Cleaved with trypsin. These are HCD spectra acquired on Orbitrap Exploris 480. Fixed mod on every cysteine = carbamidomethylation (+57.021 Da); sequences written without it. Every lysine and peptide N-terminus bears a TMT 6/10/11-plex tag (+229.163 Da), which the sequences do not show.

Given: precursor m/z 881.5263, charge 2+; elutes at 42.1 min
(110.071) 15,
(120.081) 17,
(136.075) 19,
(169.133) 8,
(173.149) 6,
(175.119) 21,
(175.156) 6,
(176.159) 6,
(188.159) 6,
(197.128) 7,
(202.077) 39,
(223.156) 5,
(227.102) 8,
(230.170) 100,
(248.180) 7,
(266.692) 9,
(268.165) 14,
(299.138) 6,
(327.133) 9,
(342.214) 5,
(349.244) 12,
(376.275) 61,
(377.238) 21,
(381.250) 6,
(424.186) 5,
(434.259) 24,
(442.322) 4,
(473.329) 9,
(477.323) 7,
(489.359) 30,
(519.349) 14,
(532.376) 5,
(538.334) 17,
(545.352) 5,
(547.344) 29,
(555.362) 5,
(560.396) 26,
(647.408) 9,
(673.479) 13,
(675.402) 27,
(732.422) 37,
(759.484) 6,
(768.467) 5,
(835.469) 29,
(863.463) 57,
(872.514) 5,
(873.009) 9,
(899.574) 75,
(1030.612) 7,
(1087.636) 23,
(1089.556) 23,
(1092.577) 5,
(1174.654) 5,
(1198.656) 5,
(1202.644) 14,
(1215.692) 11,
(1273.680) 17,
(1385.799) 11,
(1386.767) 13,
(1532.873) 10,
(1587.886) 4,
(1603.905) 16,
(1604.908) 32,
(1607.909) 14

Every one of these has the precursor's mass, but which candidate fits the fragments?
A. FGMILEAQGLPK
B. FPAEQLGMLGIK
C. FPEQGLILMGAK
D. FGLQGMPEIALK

It's D: FGLQGMPEIALK.

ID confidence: 90%
Matched peaks: immonium F = 120.081, int PE = 227.102, whole tag = 230.170, a1 = 349.244, y1 = 376.275, b1 = 377.238, b2 = 434.259, y2 = 489.359, a3 = 519.349, b3 = 547.344, y3 = 560.396, a4 = 647.408, y4 = 673.479, b4 = 675.402, b5 = 732.422, a6 = 835.469, b6 = 863.463, p-H2O²⁺ = 872.514, p-NH3²⁺ = 873.009, y6 = 899.574, y7 = 1030.612, y8 = 1087.636, b8 = 1089.556, a9 = 1174.654, b9 = 1202.644, y9 = 1215.692, b10 = 1273.680, y11 = 1385.799, b11 = 1386.767